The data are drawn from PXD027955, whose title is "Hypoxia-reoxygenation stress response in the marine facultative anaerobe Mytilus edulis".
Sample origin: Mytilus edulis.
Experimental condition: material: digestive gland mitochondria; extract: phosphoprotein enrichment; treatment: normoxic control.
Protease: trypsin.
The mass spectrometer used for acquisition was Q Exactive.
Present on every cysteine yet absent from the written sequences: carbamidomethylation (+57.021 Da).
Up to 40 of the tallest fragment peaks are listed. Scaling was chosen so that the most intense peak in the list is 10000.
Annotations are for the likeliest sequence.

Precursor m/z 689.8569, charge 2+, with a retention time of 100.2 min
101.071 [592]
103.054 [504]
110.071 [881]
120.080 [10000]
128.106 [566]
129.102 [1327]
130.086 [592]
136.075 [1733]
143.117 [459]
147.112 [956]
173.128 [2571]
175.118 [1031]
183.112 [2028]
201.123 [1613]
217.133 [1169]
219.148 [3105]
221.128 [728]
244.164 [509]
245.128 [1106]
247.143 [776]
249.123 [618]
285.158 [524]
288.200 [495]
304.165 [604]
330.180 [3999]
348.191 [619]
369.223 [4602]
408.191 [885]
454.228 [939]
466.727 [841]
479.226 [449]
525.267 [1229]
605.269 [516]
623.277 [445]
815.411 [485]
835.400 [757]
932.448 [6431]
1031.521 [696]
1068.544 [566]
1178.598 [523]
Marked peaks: y1 (147.112), y4 (454.228), y5 (525.267), y7 (835.400), y8 (932.448), y8^2 (466.727), y9 (1031.521), y10 (1178.598), b2 (201.123), b3 (348.191), y1-18 (129.102), y1-17 (130.086), b2-18 (183.112), b3-18 (330.180), a2 (173.128), int PF-28 (217.133), int FV-28 (219.148), int TF-28 (221.128), int PF (245.128), int FV (247.143), int TF (249.123), int PFY (408.191), int PFYA (479.226), int PFYAGS (623.277), imm F (120.080), imm Y (136.075)
Ranking:
- VTFVPFYAGSYK (0.99)
Elemental formula: C69H95N13O17
Error: +1.7 ppm
Bond coverage: 7 of 11
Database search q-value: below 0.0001
Protein: B30.2/SPRY domain-containing protein (MEDL_60654, A0A8S3UXC0)
Protein's organism: Mytilus edulis
Neutral mass: 1377.699 Da